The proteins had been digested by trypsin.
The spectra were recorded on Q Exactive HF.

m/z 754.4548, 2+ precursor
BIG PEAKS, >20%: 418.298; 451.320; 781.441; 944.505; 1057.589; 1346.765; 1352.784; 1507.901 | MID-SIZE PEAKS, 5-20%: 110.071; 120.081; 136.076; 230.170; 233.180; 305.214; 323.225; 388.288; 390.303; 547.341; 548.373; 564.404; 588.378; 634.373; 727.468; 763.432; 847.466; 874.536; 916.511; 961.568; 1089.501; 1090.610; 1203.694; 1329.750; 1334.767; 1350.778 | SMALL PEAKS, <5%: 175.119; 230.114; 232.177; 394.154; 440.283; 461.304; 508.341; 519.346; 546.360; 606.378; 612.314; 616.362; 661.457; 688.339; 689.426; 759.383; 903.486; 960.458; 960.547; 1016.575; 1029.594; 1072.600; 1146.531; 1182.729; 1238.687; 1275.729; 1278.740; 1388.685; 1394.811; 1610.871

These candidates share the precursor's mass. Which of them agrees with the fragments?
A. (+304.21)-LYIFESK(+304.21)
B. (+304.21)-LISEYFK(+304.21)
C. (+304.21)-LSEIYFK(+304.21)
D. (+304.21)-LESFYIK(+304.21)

Answer: D, (+304.21)-LESFYIK(+304.21). Matched fragment ions of the b and y series: 4 for A, 4 for B, 6 for C and 12 for D.

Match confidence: almost certain
Ions assigned:
m/z 120.08: F immonium
m/z 136.08: Y immonium
m/z 305.21: cleaved tag
m/z 390.30: a1
m/z 418.30: b1
m/z 451.32: y1
m/z 519.35: a2
m/z 547.34: b2
m/z 564.40: y2
m/z 606.38: a3
m/z 616.36: b3-H2O
m/z 634.37: b3
m/z 727.47: y3
m/z 763.43: b4-H2O
m/z 781.44: b4
m/z 874.54: y4
m/z 916.51: a5
m/z 944.51: b5
m/z 961.57: y5
m/z 1029.59: a6
m/z 1057.59: b6
m/z 1072.60: y6-H2O
m/z 1090.61: y6
m/z 1507.90: precursor
Likely also present: (+304.21)-FC(+57.02)FSNEFSTFTHK(+304.21) (3+), giving y2 588.38, b2 612.31, y3 689.43, b3 759.38, b5 960.46, b6 1089.50